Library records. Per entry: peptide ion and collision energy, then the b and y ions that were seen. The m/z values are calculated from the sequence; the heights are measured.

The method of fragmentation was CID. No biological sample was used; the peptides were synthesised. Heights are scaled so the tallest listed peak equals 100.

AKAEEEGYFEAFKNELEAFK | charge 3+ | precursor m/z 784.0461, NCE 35
{271.176, 1} <b3>,{294.181, 1} <y2>,{304.176, 1} <y5++>,
{358.167, 1} <b7++>,{365.218, 3} <y3>,{400.219, 1} <b4>,
{425.719, 1} <y7++>,{489.766, 2} <y8++>,{494.261, 2} <y4>,
{513.232, 1} <b9++>,{529.262, 2} <b5>,{563.301, 2} <y9++>,
{577.754, 2} <b10++>,{598.819, 5} <y10++>,{607.345, 4} <y5>,
{613.272, 2} <b11++>,{658.304, 3} <b6>,{663.340, 4} <y11++>,
{715.326, 1} <b7>,{736.388, 5} <y6>,{818.406, 3} <y13++>,
{846.917, 13} <y14++>,{850.430, 11} <y7>,{872.397, 3} <b15++>,
{878.389, 4} <b8>,{911.438, 14} <y15++>,{975.960, 16} <y16++>,
{978.525, 4} <y8>,{993.460, 5} <b17++>,{1025.457, 2} <b9>,
{1028.979, 5} <b18++>,{1040.481, 20} <y17++>,{1076.000, 100} <y18++>,
{1102.513, 7} <b19++>,{1125.594, 3} <y9>,{1154.500, 3} <b10>,
{1196.631, 4} <y10>,{1225.537, 3} <b11>,{1325.674, 2} <y11>,
{1372.606, 4} <b12>,{1472.742, 1} <y12>,{1500.701, 1} <b13>,
{1743.786, 1} <b15>

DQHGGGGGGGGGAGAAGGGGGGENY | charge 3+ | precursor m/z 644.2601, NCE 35
{182.081, 1} <y1>,{191.079, 1} <b3++>,{244.093, 1} <b2>,
{248.101, 1} <b5++>,{296.124, 6} <y2>,{305.122, 1} <b7++>,
{362.144, 1} <b9++>,{381.152, 1} <b3>,{390.655, 1} <b10++>,
{419.165, 1} <b11++>,{425.167, 1} <y3>,{438.173, 1} <b4>,
{447.676, 4} <b12++>,{482.188, 2} <y4>,{483.195, 8} <b13++>,
{495.195, 1} <b5>,{511.705, 6} <b14++>,{539.210, 6} <y5>,
{547.224, 31} <b15++>,{552.216, 2} <b6>,{582.742, 31} <b16++>,
{596.231, 7} <y6>,{609.238, 2} <b7>,{611.253, 25} <b17++>,
{639.764, 1} <b18++>,{653.253, 2} <y7>,{666.259, 1} <b8>,
{668.275, 8} <b19++>,{696.785, 9} <b20++>,{710.274, 9} <y8>,
{723.281, 2} <b9>,{725.296, 8} <b21++>,{753.807, 4} <b22++>,
{767.295, 26} <y9>,{780.302, 1} <b10>,{818.328, 36} <b23++>,
{837.323, 2} <b11>,{838.333, 13} <y10>,{844.344, 2} <y23++>,
{875.350, 100} <b24++>,{894.345, 2} <b12>,{908.373, 1} <y24++>,
{909.370, 2} <y11>,{965.382, 2} <b13>,{966.391, 6} <y12>,
{1022.403, 1} <b14>,{1037.428, 1} <y13>,{1093.441, 1} <b15>,
{1094.450, 1} <y14>,{1151.471, 1} <y15>,{1164.478, 1} <b16>,
{1208.493, 1} <y16>,{1221.499, 1} <b17>,{1278.521, 1} <b18>

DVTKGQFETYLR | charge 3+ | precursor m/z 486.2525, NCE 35
{175.119, 1} <y1>,{215.103, 19} <b2>,{222.626, 1} <b4++>,
{226.137, 1} <y3++>,{251.137, 1} <b5++>,{276.661, 3} <y4++>,
{288.203, 3} <y2>,{315.166, 1} <b6++>,{316.150, 1} <b3>,
{341.182, 1} <y5++>,{388.701, 2} <b7++>,{414.716, 4} <y6++>,
{444.245, 10} <b4>,{451.266, 7} <y3>,{453.222, 7} <b8++>,
{478.745, 1} <y7++>,{501.267, 1} <b5>,{503.746, 3} <b9++>,
{507.256, 1} <y8++>,{552.314, 21} <y4>,{571.304, 4} <y9++>,
{585.277, 1} <b10++>,{621.828, 100} <y10++>,{629.325, 3} <b6>,
{641.819, 1} <b11++>,{671.362, 1} <y11++>,{681.357, 4} <y5>,
{776.394, 2} <b7>,{828.425, 1} <y6>,{905.436, 1} <b8>,
{956.484, 1} <y7>,{1006.484, 1} <b9>,{1013.505, 1} <y8>,
{1169.547, 1} <b10>

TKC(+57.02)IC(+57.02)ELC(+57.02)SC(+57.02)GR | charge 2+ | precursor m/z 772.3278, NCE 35
{230.150, 4} <b2>,{232.140, 3} <y2>,{390.181, 11} <b3>,
{392.171, 6} <y3>,{441.184, 1} <y7++>,{479.203, 23} <y4>,
{503.265, 14} <b4>,{577.741, 2} <y9++>,{639.234, 100} <y5>,
{656.761, 2} <b10++>,{657.757, 36} <y10++>,{663.295, 4} <b5>,
{721.804, 9} <y11++>,{752.318, 25} <y6>,{792.338, 7} <b6>,
{881.360, 24} <y7>,{905.422, 11} <b7>,{1041.391, 64} <y8>,
{1065.453, 4} <b8>,{1152.485, 1} <b9>,{1154.475, 37} <y9>,
{1312.515, 2} <b10>,{1314.506, 64} <y10>,{1369.537, 3} <b11>

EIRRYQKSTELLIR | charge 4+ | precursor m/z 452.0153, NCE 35
{175.119, 19} <y1>,{185.784, 2} <b4+++>,{200.121, 1} <b3++>,
{201.147, 7} <y3++>,{240.138, 1} <b5+++>,{243.134, 2} <b2>,
{257.689, 7} <y4++>,{278.172, 6} <b4++>,{282.824, 1} <b6+++>,
{288.203, 47} <y2>,{322.211, 1} <y5++>,{325.523, 2} <b7+++>,
{354.533, 9} <b8+++>,{372.734, 5} <y6++>,{388.216, 8} <b9+++>,
{399.235, 6} <b3>,{401.287, 100} <y3>,{416.250, 11} <y7++>,
{417.575, 7} <y10+++>,{423.733, 34} <b6++>,{431.230, 14} <b10+++>,
{468.925, 19} <b11+++>,{480.298, 3} <y8++>,{487.780, 56} <b7++>,
{506.619, 7} <b12+++>,{514.371, 73} <y4>,{531.296, 9} <b8++>,
{555.336, 3} <b4>,{559.337, 10} <y13+++>,{581.820, 7} <b9++>,
{643.414, 21} <y5>,{646.341, 31} <b10++>,{702.883, 15} <b11++>,
{703.909, 19} <y11++>,{718.399, 2} <b5>,{744.461, 7} <y6>,
{759.425, 7} <b12++>,{831.493, 4} <y7>,{846.458, 1} <b6>,
{959.588, 1} <y8>

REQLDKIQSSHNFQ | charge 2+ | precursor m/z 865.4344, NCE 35
{286.151, 2} <b2>,{294.145, 1} <y2>,{408.188, 2} <y3>,
{414.210, 3} <b3>,{424.188, 1} <y7++>,{442.253, 1} <b7++>,
{506.283, 1} <b8++>,{527.294, 6} <b4>,{545.247, 11} <y4>,
{593.315, 1} <b10++>,{602.291, 1} <y10++>,{632.279, 7} <y5>,
{642.321, 73} <b5>,{658.833, 1} <y11++>,{661.844, 24} <b11++>,
{718.866, 64} <b12++>,{719.311, 64} <y6>,{770.416, 30} <b6>,
{787.384, 1} <y13++>,{792.400, 100} <b13++>,{847.369, 35} <y7>,
{883.500, 19} <b7>,{960.453, 11} <y8>,{1011.558, 31} <b8>,
{1088.548, 35} <y9>,{1098.590, 8} <b9>,{1185.622, 11} <b10>,
{1203.575, 5} <y10>,{1316.659, 1} <y11>,{1322.681, 11} <b11>,
{1436.724, 1} <b12>,{1444.718, 1} <y12>,{1573.760, 1} <y13>,
{1583.792, 1} <b13>